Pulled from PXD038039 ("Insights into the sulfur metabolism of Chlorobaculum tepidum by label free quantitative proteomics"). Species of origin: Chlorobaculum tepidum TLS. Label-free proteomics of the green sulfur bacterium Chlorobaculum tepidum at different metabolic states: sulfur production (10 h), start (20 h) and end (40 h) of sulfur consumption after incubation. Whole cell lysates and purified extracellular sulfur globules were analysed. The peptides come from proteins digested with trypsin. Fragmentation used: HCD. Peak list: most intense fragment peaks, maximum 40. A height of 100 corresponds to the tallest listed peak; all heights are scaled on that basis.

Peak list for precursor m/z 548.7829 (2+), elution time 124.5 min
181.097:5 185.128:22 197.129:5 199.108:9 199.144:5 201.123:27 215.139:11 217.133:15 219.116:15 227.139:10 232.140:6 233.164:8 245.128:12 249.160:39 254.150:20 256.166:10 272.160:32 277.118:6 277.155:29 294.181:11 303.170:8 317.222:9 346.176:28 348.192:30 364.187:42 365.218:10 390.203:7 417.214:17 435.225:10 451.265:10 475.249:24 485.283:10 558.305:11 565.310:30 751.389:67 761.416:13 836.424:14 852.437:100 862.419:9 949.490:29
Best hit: FPTWNIYR
Est. probability: 0.99
Mods: none
Calculated monoisotopic mass: 1095.5502 Da
Matched intensity: 51%
Bonds covered: 5 of 7
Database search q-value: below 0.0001
Protein's organism: Chlorobaculum tepidum
Observed mass: 1095.551 Da
Order not fixed by the main ion series: I6-R8
Fragment matches: 852.437 [y6] | 751.389 [y5] | 249.160 [IY-CO internal] | 565.310 [y4] | 277.155 [IY internal] | 949.490 [y7] | 346.176 [b3] | 475.249 [y7++] | 217.133 [a2] | 245.128 [b2] | 451.265 [y3] | 199.108 [PT internal] | 181.097 [PT-H2O internal]